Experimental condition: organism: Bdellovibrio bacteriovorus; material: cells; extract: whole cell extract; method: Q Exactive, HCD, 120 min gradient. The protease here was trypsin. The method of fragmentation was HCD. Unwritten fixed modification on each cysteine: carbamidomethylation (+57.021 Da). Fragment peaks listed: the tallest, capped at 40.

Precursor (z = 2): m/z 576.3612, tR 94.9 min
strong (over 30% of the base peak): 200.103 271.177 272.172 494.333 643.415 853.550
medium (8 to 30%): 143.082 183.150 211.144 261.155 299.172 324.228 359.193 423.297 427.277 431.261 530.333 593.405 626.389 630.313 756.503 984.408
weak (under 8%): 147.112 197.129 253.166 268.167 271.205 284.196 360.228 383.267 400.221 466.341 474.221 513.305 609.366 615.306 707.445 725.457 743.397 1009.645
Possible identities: {"AAGVPIIVAVNK": "99%"}
Mods: none
Formula: C53H94N14O14
Precursor error: +0.4 ppm
Intensity explained: 82%
Protein: Translation initiation factor IF-2 (infB, Q6MMS6)
Measured neutral mass: 1150.708 Da
Residues the ladder does not order: none
Fragment assignments: [(143.082, "b2"), (147.112, "y1"), (183.150, "PI-CO internal"), (197.129, "VP internal"), (200.103, "b3"), (211.144, "PI internal"), (261.155, "y2"), (271.177, "a4"), (284.196, "IVA internal"), (299.172, "b4"), (324.228, "PII internal"), (360.228, "y3"), (383.267, "IVAV internal"), (423.297, "VPII internal"), (427.277, "y8(2+)"), (431.261, "y4"), (494.333, "PIIVA internal"), (513.305, "y5-NH3"), (530.333, "y5"), (593.405, "PIIVAV internal"), (626.389, "y6-NH3"), (643.415, "y6"), (756.503, "y7"), (853.550, "y8"), (1009.645, "y10")]